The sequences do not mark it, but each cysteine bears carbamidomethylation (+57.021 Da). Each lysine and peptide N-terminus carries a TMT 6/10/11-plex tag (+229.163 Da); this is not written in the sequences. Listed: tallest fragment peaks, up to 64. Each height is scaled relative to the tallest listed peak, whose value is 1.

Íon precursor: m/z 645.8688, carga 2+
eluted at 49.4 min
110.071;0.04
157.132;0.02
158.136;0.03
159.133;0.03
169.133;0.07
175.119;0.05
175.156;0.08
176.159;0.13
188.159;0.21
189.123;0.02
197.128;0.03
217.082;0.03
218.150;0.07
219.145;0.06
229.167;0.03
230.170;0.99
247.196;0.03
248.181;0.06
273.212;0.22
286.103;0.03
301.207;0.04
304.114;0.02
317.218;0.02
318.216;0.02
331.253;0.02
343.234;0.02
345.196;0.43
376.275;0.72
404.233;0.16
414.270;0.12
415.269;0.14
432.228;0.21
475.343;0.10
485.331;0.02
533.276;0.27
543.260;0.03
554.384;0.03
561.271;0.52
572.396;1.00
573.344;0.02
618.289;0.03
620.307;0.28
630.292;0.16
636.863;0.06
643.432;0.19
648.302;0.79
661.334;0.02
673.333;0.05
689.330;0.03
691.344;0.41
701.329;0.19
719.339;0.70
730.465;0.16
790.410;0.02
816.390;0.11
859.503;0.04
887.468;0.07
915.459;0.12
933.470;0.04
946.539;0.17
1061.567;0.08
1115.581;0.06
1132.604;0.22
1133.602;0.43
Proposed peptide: DSESAPVK - 99%
Monoisotopic mass: 1289.7233 Da
Precursor mass error: -0.2 ppm
Explained intensity: 76%
Backbone bonds with an ion: 7 of 7
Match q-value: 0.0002
Source protein: SWI/SNF complex subunit SMARCC2 (SMARCC2, Q8TAQ2)
Protein's organism: Homo sapiens
Assignments: {"int. PV-CO": 169.133, "int. PV": 197.128, "int. SE": 217.082, "intact tag": 230.170, "int. SES-H2O": 286.103, "int. SES": 304.114, "b1": 345.196, "y1": 376.275, "a2": 404.233, "b2": 432.228, "y2": 475.343, "a3": 533.276, "b3-H2O": 543.260, "y3-H2O": 554.384, "b3": 561.271, "y3": 572.396, "a4": 620.307, "b4-H2O": 630.292, "parent-H2O(2+)": 636.863, "y4": 643.432, "b4": 648.302, "a5": 691.344, "b5-H2O": 701.329, "b5": 719.339, "y5": 730.465, "b6": 816.390, "y6": 859.503, "a7": 887.468, "b7": 915.459, "y7": 946.539}

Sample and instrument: The sample was taken from Homo sapiens. Sample conditions: strain: KKU-213; material: biliary tract cancer cells; extract: whole proteome. Digestion protease: trypsin. Data were collected on Q Exactive.